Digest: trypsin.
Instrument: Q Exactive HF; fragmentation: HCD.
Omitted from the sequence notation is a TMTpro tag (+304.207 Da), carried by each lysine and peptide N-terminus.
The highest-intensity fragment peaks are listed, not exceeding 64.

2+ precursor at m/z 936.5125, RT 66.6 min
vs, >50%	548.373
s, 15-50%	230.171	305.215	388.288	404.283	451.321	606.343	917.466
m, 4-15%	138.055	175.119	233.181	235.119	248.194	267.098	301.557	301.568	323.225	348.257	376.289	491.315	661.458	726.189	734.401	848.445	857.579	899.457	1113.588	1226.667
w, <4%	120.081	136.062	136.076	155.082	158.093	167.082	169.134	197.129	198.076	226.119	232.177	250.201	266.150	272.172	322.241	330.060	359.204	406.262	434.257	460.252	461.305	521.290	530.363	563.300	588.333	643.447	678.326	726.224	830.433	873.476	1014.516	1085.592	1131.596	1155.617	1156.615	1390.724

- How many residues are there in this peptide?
  A total of 11 residues.

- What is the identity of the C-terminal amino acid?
  The residue is lysine (K).

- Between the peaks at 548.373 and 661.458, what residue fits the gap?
  The distance between the peaks is 113.085, which fits the residue mass of leucine or isoleucine (L/I), 113.084.

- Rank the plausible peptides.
  VSDQNS(+79.97)PVLPK [99%]

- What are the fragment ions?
  169.134 = int(PV-CO), 197.129 = int(PV), 305.215 = cleaved tag, 376.289 = a1, 404.283 = b1, 451.321 = y1, 491.315 = b2, 530.363 = y2-H2O, 548.373 = y2, 588.333 = b3-H2O, 606.343 = b3, 643.447 = y3-H2O, 661.458 = y3, 734.401 = b4, 830.433 = b5-H2O, 848.445 = b5, 857.579 = y5, 917.466 = b6-H3PO4, 1014.516 = b7-H3PO4, 1113.588 = b8-H3PO4, 1226.667 = b9-H3PO4

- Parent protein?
  Ubiquitin carboxyl-terminal hydrolase 24 (Usp24, B1AY13), residues 2039 to 2049.

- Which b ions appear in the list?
  b1, b2, b3, b4 and b5.

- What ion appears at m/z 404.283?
  Ion: b1. m/z: 404.283. Corresponds to the first residue (V), charge 1+.